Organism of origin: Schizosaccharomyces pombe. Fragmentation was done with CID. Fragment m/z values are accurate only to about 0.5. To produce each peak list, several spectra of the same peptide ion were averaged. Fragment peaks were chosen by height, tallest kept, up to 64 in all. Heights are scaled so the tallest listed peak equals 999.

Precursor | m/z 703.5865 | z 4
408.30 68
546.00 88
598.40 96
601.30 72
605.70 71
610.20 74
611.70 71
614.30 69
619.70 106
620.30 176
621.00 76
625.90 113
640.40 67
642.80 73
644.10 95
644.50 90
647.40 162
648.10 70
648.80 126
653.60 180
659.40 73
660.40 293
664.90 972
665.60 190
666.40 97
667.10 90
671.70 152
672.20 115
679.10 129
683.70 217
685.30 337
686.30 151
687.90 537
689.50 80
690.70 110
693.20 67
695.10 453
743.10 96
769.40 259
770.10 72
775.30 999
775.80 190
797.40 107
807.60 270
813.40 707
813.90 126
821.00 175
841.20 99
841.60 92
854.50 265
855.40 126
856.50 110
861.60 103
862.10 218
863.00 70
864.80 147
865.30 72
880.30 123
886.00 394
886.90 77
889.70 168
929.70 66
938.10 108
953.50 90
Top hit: GVAM[Oxidation]NPVDHPHGGGNHQHVGHSTTVPR
Confidence in the match: 0.99
Molecular formula: C117H179N43O37S
Matched peaks: y10++ 546.00; y6 660.40; b14++ or y19+++ 671.70; b7 685.30; b7 isotope 686.30; y22+++ 775.30; y7 or b16++ 797.40; y23+++ 813.40; y16++ 821.00; y8 854.50; y8 isotope 855.40; b17++ 861.60; y25+++ 886.00; y17++ 889.70; y18++ 938.10; y9 953.50